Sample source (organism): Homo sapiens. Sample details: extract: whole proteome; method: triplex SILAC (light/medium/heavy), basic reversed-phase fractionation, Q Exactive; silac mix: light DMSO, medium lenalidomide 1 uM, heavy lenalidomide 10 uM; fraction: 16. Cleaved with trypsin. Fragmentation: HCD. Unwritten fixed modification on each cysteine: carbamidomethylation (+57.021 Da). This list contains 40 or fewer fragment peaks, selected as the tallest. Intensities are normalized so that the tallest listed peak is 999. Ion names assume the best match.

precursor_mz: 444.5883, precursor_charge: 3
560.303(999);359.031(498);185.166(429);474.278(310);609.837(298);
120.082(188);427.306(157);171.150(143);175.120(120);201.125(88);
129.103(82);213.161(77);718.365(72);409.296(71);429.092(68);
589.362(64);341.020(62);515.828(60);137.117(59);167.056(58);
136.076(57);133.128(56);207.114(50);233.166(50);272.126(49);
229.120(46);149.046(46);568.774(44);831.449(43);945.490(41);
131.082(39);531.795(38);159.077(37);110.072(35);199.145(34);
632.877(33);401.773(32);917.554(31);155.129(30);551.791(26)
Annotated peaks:
120.082,imm(F)
175.120,y1
185.166,a2
213.161,b2
272.126,internal VGD
474.278,y7++
531.795,y8++
551.791,y9-NH3++
560.303,y9++
609.837,y10++
718.365,y5-NH3
831.449,y6-NH3
Top candidate: LVGDVIQRFER [confident]
Modifications: none
Precursor mass error: +5.5 ppm
Intensity explained: 56%
Cleavages seen: 5 of 10
Organism: Homo sapiens
Neutral mass: 1330.743 Da